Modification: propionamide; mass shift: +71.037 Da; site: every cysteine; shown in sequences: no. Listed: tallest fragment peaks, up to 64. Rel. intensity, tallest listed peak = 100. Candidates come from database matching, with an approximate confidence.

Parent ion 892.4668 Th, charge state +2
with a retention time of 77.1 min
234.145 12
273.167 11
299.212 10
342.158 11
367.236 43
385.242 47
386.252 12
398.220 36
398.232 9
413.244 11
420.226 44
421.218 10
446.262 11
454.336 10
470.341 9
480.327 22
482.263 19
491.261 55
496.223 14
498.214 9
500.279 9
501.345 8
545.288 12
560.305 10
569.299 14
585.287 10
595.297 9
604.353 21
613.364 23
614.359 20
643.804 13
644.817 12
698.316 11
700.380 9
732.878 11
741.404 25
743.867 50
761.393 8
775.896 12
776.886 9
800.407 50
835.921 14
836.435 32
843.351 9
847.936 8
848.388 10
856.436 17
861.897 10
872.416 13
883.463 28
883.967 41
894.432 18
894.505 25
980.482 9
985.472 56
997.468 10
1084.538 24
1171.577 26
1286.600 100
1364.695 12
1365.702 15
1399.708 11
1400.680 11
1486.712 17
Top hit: IALSIDSVEDHLAWSK (99%)
Mods: none; Monoisotopic mass: 1782.9152 Da; Precursor mass error: +2.1 ppm; Explained intensity: 62%; Bond coverage: 14 of 15; From protein: Peroxiredoxin-6 (PRDX6, P30041); Residues: 69-84; Taxon: Homo sapiens; Neutral mass: 1782.919 Da; Specificity: one end was not made by the enzyme
Assignments: 234.145 y2, 367.236 b4-18, 385.242 b4, 420.226 y3, 480.327 b5-18, 491.261 y4, 604.353 y5, 613.364 b6, 643.804 y11^2+, 700.380 b7, 741.404 y6, 743.867 y13^2+, 775.896 b14^2+, 800.407 y14^2+, 835.921 y15^2+, 856.436 y7, 883.463 precursor-18^2+, 883.967 precursor-17^2+, 985.472 y8, 1084.538 y9, 1171.577 y10, 1286.600 y11, 1364.695 b13, 1365.702 b13 iso1, 1399.708 y12, 1486.712 y13

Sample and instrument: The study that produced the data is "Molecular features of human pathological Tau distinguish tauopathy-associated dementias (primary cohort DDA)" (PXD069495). The biological material was derived from Homo sapiens. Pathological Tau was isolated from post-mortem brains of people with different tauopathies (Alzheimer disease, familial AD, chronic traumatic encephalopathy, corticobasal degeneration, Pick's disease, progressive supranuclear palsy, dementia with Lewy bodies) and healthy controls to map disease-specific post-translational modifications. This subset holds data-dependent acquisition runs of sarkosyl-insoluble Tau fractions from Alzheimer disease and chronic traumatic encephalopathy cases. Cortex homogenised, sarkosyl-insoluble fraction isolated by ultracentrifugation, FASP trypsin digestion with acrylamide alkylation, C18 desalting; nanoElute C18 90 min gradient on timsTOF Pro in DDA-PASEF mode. Recorded for this sample: material: cerebral cortex; clinical group: chronic traumatic encephalopathy; extract: sarkosyl-insoluble fraction. Proteins were digested with trypsin. The mass spectrometer was timsTOF Pro.